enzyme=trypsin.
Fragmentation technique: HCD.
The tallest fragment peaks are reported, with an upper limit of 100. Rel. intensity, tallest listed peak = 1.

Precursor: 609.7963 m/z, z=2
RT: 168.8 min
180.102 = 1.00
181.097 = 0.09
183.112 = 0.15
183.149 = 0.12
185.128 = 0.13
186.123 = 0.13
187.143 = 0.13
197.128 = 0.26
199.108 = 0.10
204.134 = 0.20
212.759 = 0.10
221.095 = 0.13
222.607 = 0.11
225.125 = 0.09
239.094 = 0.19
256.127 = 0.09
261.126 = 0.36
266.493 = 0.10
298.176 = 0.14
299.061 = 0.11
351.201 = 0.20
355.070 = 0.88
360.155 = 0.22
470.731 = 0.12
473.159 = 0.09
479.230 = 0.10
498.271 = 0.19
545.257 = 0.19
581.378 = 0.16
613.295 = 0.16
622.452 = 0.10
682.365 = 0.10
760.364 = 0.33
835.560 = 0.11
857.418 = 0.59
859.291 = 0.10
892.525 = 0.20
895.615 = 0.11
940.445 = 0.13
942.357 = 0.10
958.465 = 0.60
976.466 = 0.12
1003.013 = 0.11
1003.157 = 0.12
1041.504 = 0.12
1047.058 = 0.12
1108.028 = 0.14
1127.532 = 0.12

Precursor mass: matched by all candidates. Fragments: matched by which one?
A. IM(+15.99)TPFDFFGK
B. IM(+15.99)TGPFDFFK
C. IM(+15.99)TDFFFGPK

It is A, IM(+15.99)TPFDFFGK. Matched ions (b and y): 8 for A, 3 for B and 3 for C.

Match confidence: almost certain
Assigned peaks: 204.13 [y2], 351.20 [y3], 498.27 [y4], 613.30 [y5], 760.36 [y6], 857.42 [y7], 958.47 [y8], 261.13 [b2], 186.12 [y2-H2O], 470.73 [y8-H2O++], 1041.50 [y9-CH4SO], 197.13 [b2-CH4SO], 298.18 [b3-CH4SO], 360.16 [PFD internal]